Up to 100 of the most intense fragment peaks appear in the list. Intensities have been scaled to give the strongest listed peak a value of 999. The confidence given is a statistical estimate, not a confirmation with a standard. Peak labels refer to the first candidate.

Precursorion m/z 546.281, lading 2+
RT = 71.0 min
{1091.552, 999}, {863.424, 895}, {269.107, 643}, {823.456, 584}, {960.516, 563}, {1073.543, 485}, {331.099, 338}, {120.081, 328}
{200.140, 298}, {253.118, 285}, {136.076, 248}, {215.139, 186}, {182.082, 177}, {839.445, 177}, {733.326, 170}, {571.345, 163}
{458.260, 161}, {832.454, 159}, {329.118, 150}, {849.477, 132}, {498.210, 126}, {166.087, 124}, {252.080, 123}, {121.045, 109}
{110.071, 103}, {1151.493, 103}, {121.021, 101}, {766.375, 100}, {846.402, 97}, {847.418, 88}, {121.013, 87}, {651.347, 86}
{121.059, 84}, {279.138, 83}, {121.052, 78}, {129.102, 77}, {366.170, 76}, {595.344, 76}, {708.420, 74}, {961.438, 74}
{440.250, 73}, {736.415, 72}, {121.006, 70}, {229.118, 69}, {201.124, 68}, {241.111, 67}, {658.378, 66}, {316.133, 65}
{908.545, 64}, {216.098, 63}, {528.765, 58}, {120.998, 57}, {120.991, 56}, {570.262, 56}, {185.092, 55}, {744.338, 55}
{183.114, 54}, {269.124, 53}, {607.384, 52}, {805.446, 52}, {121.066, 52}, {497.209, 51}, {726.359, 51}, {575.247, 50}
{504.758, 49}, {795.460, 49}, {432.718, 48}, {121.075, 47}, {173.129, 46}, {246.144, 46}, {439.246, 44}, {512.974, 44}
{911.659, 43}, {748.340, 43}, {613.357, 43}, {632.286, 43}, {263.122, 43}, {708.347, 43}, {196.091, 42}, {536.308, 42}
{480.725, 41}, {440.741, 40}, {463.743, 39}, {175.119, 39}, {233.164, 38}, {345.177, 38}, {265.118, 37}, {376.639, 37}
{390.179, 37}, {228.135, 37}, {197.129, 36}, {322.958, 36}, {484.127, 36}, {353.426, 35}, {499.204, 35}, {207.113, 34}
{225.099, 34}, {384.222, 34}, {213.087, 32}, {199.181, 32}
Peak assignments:
  1091.552 p
  269.107 b2
  823.456 y7
  960.516 y8
  120.081 Imm-F
  253.118 y2
  839.445 b7
  458.260 internal SEKL
  166.087 y1
  110.071 Imm-H
  241.111 a2
  607.384 y5
  805.446 y7-H2O
  726.359 b6
  708.347 b6-H2O
  463.743 b8(2+)
  345.177 internal SEK
Potential peptides:
1) MHSEKLLSF [confident]
Modifications: none
Formula: C49H78N12O14S
Calculated monoisotopic mass: 1090.5481 Da
Explained intensity: 36%
Cleavages seen: 6 of 8
Source protein: Nuclear receptor subfamily 1 group D member 1 (NR1D1, P20393)
Protein's organism: Homo sapiens
Observed mass: 1090.547 Da
Order taken from the database: S3-E4, K5-L6

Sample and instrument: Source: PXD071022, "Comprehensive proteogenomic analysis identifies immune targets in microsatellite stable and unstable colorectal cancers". The sample was obtained from Homo sapiens. Sample conditions: material: primary tumor tissue (colon); clinical group: colorectal adenocarcinoma; extract: HLA class I peptides (W6/32 immunoprecipitation). Peptides analyzed as is, no protease digest. For these measurements the instrument was Orbitrap Ascend.